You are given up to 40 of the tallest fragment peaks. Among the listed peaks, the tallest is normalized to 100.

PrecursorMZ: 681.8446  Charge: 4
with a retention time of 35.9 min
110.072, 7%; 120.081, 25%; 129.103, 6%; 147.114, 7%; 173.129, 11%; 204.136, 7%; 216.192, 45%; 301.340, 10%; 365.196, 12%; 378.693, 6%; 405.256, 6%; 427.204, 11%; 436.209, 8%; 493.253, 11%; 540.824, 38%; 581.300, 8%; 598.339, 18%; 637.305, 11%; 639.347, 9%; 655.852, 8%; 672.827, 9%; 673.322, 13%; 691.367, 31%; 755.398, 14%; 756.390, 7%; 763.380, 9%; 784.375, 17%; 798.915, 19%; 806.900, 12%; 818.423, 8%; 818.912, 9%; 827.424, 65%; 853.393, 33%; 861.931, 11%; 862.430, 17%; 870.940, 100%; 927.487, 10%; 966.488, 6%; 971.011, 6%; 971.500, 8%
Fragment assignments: 110.07 -> imm. H | 120.08 -> imm. F | 129.10 -> y1-H2O | 147.11 -> y1 | 365.20 -> b3 | 427.20 -> b8-H2O²⁺ | 436.21 -> b8²⁺ | 493.25 -> b4 | 540.82 -> y9²⁺ | 598.34 -> y10²⁺ | 637.31 -> b6 | 655.85 -> y11²⁺ | 691.37 -> y12²⁺ | 755.40 -> y13²⁺ | 784.38 -> b7 | 798.92 -> y14²⁺ | 818.42 -> y15-H2O²⁺ | 818.91 -> y15-NH3²⁺ | 827.42 -> y15²⁺ | 853.39 -> b8-H2O | 861.93 -> y16-H2O²⁺ | 862.43 -> y16-NH3²⁺ | 870.94 -> y16²⁺ | 927.49 -> y17²⁺ | 966.49 -> b9-H2O | 971.01 -> y18²⁺
Peptide candidates:
1) NLHQSGFSLSGSQADDHIARRTAQK (0.99)
PTMs: none
Error: +0.2 ppm
Matched intensity: 76%
Protein's organism: Mus musculus
Precursor neutral mass: 2723.349 Da
Order taken from the database: N1-H3, S5-G6, H17-Q24

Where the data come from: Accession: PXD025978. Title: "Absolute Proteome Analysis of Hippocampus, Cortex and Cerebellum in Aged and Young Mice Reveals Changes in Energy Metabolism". The sample was obtained from Mus musculus. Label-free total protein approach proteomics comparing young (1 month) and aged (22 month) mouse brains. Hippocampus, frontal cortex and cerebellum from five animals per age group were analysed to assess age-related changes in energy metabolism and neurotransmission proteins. Cleaved with trypsin. MS/MS on Q Exactive HF, fragmentation by HCD.